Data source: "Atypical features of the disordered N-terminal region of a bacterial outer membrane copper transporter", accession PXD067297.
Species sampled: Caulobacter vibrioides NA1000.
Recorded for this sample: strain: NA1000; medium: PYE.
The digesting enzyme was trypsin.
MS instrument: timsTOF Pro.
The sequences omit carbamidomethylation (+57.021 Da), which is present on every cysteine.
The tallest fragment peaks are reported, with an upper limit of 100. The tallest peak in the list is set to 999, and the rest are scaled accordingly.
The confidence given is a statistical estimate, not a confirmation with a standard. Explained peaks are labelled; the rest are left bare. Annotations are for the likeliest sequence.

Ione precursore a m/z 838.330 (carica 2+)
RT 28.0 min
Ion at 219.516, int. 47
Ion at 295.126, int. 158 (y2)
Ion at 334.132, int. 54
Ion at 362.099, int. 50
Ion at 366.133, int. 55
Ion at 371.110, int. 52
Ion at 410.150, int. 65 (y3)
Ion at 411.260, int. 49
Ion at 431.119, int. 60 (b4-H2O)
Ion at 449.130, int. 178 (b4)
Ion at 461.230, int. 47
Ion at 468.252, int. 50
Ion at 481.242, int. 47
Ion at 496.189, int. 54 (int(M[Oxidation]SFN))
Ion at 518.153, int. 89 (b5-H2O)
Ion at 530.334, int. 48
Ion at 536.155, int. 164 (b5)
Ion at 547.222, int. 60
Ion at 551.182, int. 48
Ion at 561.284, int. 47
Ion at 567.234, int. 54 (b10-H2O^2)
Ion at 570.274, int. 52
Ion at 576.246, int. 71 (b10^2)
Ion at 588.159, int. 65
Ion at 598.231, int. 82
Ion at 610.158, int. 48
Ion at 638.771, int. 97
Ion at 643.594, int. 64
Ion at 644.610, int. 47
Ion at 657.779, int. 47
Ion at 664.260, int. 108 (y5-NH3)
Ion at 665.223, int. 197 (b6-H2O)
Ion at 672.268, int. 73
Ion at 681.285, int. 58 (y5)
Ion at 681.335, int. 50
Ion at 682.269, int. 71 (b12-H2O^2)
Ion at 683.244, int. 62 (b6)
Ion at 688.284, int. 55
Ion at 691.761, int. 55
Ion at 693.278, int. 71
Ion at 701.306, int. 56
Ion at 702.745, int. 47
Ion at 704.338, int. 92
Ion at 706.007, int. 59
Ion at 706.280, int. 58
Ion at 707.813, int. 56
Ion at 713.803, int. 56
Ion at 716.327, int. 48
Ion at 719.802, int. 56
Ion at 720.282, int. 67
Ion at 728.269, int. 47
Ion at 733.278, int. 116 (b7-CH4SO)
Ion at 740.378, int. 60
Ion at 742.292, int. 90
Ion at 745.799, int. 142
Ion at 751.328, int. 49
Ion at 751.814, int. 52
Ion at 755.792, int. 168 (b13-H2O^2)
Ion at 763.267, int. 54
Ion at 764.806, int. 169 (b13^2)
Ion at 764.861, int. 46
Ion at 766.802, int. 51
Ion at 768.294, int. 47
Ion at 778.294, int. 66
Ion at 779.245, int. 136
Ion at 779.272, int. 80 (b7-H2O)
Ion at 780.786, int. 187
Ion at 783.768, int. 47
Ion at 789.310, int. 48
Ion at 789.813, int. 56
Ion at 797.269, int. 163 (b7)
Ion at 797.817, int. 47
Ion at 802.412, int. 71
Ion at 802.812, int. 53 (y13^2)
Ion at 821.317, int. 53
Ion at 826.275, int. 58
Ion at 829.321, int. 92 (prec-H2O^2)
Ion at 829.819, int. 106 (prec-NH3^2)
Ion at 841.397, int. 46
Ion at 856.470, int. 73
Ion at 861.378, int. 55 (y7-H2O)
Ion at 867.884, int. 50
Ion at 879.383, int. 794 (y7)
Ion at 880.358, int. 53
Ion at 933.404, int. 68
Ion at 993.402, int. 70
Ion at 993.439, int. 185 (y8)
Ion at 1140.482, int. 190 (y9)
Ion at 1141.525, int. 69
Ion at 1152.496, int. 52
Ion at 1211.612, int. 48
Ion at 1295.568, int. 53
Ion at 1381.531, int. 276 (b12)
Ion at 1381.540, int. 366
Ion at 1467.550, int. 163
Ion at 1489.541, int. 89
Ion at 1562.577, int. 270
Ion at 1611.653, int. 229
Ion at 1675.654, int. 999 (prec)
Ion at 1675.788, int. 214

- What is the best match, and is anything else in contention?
  * ADDM[Oxidation]SFNPTRDDFE | very high

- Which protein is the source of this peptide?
  30S ribosomal protein S1 (CCNA_03702, A0A0H3CCW5), residues 2 to 15.

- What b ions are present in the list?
  b4, b5, b6, b7, b10, b12 and b13.

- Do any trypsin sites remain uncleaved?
  1 found, after R10.